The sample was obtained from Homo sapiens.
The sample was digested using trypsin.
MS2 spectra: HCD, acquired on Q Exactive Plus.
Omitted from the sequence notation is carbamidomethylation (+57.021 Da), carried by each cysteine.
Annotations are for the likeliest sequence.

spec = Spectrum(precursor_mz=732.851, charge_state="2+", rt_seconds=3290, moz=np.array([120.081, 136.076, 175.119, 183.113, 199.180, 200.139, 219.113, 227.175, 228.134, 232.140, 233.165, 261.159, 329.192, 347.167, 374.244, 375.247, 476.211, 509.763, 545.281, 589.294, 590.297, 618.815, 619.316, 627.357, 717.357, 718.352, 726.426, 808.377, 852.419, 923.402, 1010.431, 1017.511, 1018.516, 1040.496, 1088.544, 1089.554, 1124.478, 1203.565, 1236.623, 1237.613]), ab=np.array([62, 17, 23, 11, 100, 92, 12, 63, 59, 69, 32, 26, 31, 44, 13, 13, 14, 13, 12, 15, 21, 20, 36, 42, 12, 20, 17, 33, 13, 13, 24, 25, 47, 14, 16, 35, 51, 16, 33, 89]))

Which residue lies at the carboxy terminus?
Arginine [R].

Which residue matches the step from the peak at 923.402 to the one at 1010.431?
It works out to 87.029, which fits serine (S) (residue mass 87.032).

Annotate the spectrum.
imm(Y) 136.076, y(1)+ 175.119, a(2)+ 200.139, b(2)+ 228.134, y(7)+ 808.377, y(8)+ 923.402, y(9)+ 1010.431, y(10)+ 1124.478

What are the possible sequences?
{"NIINSDGGPYVCR": 0.99}

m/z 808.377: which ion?
Identity of m/z 808.377: y(7)+ - the last 7 residues (GGPYVCR), charge 1+.

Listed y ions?
y1, y7, y8, y9 and y10.

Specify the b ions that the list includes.
b2.

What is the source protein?
Neural cell adhesion molecule 2 (NCAM2, O15394), residues 270 to 282.